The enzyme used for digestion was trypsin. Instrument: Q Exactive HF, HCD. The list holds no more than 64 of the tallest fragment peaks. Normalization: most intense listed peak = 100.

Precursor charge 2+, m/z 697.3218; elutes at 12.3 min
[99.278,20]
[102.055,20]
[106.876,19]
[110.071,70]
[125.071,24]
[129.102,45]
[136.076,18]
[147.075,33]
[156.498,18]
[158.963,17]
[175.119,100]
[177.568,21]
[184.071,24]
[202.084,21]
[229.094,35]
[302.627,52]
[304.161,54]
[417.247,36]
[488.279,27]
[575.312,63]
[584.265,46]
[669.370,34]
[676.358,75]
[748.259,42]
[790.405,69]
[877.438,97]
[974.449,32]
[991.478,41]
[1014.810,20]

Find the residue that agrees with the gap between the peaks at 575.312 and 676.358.
Gap 101.046: threonine (T), residue mass 101.048.

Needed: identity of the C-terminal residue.
Arginine, i.e. R.

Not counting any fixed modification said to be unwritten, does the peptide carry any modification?
No modifications to list.

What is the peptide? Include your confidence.
SSNNNSNTSAIER
Estimated confidence: very high, 99%

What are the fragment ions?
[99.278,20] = ?
[102.055,20] = imm. E
[106.876,19] = ?
[110.071,70] = ?
[125.071,24] = ?
[129.102,45] = ?
[136.076,18] = ?
[147.075,33] = a2
[156.498,18] = ?
[158.963,17] = ?
[175.119,100] = y1
[177.568,21] = ?
[184.071,24] = SN-H2O internal
[202.084,21] = SN internal
[229.094,35] = NN internal
[302.627,52] = ?
[304.161,54] = y2
[417.247,36] = y3
[488.279,27] = y4
[575.312,63] = y5
[584.265,46] = ?
[669.370,34] = ?
[676.358,75] = y6
[748.259,42] = ?
[790.405,69] = y7
[877.438,97] = y8
[974.449,32] = y9-NH3
[991.478,41] = y9
[1014.810,20] = ?

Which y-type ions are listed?
y1, y2, y3, y4, y5, y6, y7, y8 and y9.

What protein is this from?
Uncharacterized protein (PF3D7_1460500, Q8IKM7), residues 791 to 803.